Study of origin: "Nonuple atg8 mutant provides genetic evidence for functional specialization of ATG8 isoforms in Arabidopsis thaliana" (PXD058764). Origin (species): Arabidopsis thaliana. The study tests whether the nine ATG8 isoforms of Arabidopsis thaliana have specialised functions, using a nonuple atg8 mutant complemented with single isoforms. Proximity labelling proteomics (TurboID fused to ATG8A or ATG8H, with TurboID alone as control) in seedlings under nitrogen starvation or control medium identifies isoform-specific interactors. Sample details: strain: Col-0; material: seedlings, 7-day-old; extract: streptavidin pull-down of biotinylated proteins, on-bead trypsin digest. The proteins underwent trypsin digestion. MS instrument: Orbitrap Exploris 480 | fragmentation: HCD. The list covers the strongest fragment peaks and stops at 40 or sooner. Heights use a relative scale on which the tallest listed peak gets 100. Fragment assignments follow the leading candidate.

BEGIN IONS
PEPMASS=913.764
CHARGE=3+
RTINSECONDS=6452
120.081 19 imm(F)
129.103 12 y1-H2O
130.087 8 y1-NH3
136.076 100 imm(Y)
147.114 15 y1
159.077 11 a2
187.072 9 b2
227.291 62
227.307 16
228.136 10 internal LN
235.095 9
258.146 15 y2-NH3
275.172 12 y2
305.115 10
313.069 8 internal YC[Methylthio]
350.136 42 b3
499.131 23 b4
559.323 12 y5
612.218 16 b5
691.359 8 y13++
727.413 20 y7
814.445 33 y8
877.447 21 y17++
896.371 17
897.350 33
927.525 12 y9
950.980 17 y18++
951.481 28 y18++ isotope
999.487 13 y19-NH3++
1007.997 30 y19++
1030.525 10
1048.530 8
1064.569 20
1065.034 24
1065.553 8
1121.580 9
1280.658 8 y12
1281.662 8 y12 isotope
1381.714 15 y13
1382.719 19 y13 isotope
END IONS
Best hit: DAYC[Methylthio]LLNFGDSITTDHISPAGNIQK (confidence 0.99)
Formula: C118H183N31O40S2
Monoisotopic mass: 2738.2680 Da
Explained intensity: 71%
Backbone bonds with an ion: 15 of 24
Order taken from the database: D1-A2, G9-I12, T14-H16, P19-A20, G21-I23